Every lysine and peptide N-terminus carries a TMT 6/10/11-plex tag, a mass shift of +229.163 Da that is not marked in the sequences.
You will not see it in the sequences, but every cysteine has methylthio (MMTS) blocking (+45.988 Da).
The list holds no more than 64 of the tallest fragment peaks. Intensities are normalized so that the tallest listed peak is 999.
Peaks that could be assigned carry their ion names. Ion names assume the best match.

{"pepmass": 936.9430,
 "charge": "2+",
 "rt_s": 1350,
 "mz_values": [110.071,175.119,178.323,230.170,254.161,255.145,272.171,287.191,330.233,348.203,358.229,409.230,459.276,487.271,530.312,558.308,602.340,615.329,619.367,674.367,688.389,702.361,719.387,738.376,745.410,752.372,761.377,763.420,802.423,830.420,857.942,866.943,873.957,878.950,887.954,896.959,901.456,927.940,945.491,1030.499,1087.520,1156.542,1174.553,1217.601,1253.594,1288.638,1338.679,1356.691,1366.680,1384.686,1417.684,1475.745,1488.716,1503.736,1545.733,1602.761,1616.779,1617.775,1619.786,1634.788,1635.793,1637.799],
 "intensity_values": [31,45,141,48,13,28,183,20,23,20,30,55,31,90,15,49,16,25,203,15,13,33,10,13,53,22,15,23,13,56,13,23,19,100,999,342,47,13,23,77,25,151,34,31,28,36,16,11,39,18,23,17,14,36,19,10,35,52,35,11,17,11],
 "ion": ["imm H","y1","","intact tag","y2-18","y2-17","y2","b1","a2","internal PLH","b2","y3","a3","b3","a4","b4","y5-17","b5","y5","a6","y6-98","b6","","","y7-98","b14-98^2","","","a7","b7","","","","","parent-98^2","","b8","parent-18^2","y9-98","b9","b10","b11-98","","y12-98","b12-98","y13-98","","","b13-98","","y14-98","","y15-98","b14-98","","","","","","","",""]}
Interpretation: GAEAGSQAEGS(+79.97)PLHPR
Confidence in the match: 0.99
Other candidates: -
Modifications: phosphorylation on S11; Precursor error: -0.8 ppm; Backbone bonds with an ion: 14 of 15; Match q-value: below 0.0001; Taxon: Mus musculus

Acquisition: Origin (species): Mus musculus. For digestion, trypsin was used. Instrument | Orbitrap Fusion Lumos.